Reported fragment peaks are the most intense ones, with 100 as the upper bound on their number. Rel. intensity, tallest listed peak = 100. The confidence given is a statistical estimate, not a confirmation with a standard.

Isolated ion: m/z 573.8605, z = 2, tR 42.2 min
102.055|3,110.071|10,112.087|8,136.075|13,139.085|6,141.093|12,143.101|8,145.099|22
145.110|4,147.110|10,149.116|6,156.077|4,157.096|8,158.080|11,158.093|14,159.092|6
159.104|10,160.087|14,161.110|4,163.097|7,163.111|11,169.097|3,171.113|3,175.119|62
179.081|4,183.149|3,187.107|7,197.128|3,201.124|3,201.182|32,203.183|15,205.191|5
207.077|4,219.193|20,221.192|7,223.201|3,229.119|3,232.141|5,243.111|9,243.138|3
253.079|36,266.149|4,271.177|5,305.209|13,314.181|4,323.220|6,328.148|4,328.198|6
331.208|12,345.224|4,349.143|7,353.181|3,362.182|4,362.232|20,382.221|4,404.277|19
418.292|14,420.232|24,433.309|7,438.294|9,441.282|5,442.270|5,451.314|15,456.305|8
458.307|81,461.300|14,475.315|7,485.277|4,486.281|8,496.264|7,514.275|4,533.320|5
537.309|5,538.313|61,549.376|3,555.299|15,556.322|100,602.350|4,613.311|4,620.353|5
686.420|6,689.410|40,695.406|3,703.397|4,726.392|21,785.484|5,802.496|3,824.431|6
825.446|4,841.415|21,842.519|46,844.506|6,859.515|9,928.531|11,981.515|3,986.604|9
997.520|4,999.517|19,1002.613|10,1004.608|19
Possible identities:
* (+304.21)-GVLDIGIR, probability 0.95
Formula: C44[13C]7H91N14[15N]O14 | Matched intensity: 25% | Backbone bonds with an ion: 6 of 7 | Protein: Putative CD81 protein (C7M84_009155, A0A423T7P8) | Residues: 313-320 | Neutral mass: 1145.706 Da | Order not shown by the fragments: L3-D4
Fragment matches: 175.119 = y1, 345.224 = y3, 458.307 = y4, 686.420 = y6, 785.484 = y7, 362.232 = b1, 461.300 = b2, 689.410 = b4, 802.496 = b5, 859.515 = b6, 158.093 = y1-NH3, 271.177 = y2-NH3, 328.198 = y3-NH3, 441.282 = y4-NH3, 433.309 = a2, 112.087 = immonium R-NH3, 305.209 = whole tag

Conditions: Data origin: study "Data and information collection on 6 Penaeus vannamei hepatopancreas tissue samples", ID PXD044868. The origin of the sample is Penaeus vannamei. Experimental condition: material: hepatopancreas; treatment: white spot syndrome virus infection; time: 12 h post infection. enzyme=trypsin. The data come from Q Exactive HF.